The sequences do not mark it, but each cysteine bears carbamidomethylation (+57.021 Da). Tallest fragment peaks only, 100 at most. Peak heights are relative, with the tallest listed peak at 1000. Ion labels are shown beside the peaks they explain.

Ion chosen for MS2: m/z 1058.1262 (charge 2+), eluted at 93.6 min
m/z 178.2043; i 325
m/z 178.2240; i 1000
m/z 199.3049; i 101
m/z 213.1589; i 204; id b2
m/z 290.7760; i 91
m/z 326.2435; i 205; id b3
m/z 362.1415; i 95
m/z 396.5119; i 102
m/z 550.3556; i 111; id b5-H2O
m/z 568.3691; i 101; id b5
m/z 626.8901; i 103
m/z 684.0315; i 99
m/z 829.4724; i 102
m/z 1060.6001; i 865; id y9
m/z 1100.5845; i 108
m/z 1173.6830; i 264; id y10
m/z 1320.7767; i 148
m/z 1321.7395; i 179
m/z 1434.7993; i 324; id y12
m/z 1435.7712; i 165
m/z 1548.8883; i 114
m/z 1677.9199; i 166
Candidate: LVLLELNFLPTTGTK[+114.0429]LTK (confidence 0.85)
Mods: a diglycine remnant of ubiquitin on K15; Chemical formula: C98H167N23O28; Calculated monoisotopic mass: 2114.2351 Da; Error: +1.3 ppm; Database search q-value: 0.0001; From protein: 26S proteasome non-ATPase regulatory subunit 8 (PSMD8, P48556); Residues: 121-138; Protein's organism: Homo sapiens; Neutral mass: 2114.238 Da

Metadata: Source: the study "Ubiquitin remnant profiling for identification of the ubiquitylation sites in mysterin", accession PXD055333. Sample origin: Homo sapiens. Recorded for this sample: strain: HEK293T; material: cells; genotype: mysterin RZ finger mutant (H4509A) overexpression; extract: K-ε-GG ubiquitin remnant peptide enrichment. For digestion, trypsin was used. Spectra were acquired by HCD fragmentation; the instrument was Orbitrap Fusion Lumos.